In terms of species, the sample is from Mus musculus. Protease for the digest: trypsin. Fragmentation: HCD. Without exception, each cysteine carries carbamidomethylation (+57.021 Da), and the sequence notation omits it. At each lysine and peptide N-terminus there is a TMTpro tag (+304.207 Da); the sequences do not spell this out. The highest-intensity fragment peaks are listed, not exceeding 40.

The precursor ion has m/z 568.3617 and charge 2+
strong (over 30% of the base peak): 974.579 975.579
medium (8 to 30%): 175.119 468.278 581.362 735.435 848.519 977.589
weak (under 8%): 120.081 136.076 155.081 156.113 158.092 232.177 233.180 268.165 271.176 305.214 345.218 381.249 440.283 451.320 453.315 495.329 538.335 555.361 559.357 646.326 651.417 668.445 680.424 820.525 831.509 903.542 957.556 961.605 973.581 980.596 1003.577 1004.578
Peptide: YLPGLLR [high]
Elemental formula: C48[13C]7H91N11[15N]2O12 | Theoretical neutral mass: 1134.7086 Da | Precursor error: +0.2 ppm | Bonds covered: 5 of 6 | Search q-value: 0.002 | Source protein: Ryanodine receptor 3 (Ryr3, A2AGL3) | Protein's organism: Mus musculus | Measured neutral mass: 1134.709 Da | Order taken from the database: P3-G4
Fragment assignments:
y1+ 175.119
b2+ 581.362
b5+ 848.519
b4+ 735.435
b1+ 468.278
y5+ 555.361
y5-NH3+ 538.335
b6+ 961.605
y2-NH3+ 271.176
y6+ 668.445
internal-LPG 268.165
tag ion 305.214
y1-NH3+ 158.092
a5+ 820.525
precursor-H2O++ 559.357
a1+ 440.283
immonium Y 136.076
internal-LPGL 381.249
y6-NH3+ 651.417